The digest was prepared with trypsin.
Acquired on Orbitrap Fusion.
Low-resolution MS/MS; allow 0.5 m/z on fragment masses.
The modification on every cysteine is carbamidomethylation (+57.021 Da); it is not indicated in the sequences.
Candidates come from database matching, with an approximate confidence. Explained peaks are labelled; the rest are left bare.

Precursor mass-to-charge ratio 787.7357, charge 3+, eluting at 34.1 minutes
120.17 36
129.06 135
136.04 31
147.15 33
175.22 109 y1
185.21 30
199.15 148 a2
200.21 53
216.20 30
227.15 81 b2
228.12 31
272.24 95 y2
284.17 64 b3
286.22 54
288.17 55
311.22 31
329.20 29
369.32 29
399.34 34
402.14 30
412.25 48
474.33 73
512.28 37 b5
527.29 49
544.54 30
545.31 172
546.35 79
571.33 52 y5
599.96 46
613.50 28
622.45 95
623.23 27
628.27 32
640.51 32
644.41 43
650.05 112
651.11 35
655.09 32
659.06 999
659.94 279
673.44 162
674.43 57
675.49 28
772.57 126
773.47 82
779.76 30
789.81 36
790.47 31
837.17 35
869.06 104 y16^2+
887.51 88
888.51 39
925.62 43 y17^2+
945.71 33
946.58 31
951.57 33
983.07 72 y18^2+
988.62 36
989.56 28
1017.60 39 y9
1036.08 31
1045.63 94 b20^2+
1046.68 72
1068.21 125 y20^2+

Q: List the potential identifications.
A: IIGIDLGTTNSCVAIM[Oxidation]DGNKPR
Assignment confidence: 0.99

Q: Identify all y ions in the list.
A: y1, y2, y5, y9, y16, y17, y18 and y20.

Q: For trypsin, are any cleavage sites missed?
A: Missed cleavages: none.

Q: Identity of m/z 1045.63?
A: It is b20^2+ at m/z 1045.63: the first 20 residues (IIGIDLGTTNSCVAIMDGNK), charge 2+.